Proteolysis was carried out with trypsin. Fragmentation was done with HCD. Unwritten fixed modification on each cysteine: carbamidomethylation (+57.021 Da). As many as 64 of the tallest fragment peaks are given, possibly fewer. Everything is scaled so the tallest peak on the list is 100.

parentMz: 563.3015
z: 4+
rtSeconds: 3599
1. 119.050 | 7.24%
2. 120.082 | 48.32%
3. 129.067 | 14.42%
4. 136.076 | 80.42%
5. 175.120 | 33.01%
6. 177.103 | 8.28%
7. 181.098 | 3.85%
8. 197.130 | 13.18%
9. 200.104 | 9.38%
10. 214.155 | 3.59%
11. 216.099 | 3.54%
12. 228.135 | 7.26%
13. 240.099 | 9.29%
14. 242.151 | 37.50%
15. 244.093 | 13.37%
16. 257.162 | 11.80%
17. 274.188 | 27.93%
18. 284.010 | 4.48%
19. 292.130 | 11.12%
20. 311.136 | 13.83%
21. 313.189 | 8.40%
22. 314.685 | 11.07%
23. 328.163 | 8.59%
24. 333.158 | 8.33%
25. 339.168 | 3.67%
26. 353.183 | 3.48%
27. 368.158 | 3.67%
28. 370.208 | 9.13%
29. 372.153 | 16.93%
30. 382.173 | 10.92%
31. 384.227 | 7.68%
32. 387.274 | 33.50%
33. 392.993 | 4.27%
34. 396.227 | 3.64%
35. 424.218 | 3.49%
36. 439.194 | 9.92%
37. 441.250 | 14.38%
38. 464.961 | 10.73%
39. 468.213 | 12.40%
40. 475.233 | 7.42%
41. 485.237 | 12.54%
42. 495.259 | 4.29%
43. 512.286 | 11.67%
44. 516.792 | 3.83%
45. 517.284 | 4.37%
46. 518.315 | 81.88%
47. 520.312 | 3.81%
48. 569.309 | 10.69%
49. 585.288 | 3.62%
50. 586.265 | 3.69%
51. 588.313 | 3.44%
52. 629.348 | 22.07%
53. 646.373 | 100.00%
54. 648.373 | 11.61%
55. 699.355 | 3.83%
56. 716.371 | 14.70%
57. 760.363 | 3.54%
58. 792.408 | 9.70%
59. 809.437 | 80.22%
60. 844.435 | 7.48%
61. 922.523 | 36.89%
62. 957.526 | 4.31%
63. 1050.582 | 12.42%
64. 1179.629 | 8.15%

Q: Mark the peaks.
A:
175.120,y1
274.188,y2
387.274,y3
518.315,y4
646.373,y5
809.437,y6
922.523,y7
1050.582,y8
1179.629,y9
129.067,b2
242.151,b3
370.208,b4
441.250,b5
512.286,b6
569.309,b7
716.371,b8
844.435,b9
957.526,b10
257.162,y2-NH3
629.348,y5-NH3
792.408,y6-NH3
517.284,y8-NH3 2+
353.183,b4-NH3
424.218,b5-NH3
495.259,b6-NH3
699.355,b8-NH3
214.155,a3
200.104,int(QA)
216.099,int(NE-CO)
228.135,int(LN)
244.093,int(NE)
292.130,int(YQ)
313.189,int(ALQ)
328.163,int(QAAG)
333.158,int(GFQ)
372.153,int(NEQ)
384.227,int(ALQA)
485.237,int(QLNE)
120.082,F immonium
136.076,Y immonium

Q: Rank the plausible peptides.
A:
* GALQAAGFQLNEQLYQMIVR (99%)

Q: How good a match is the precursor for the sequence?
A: The theoretical value, m/z 563.2979, yields a relative error of +6.3 ppm.

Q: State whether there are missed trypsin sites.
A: No site was missed.

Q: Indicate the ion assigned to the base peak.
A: The identity of the m/z 646.373 peak is y5: the last 5 residues (QMIVR), charge 1+.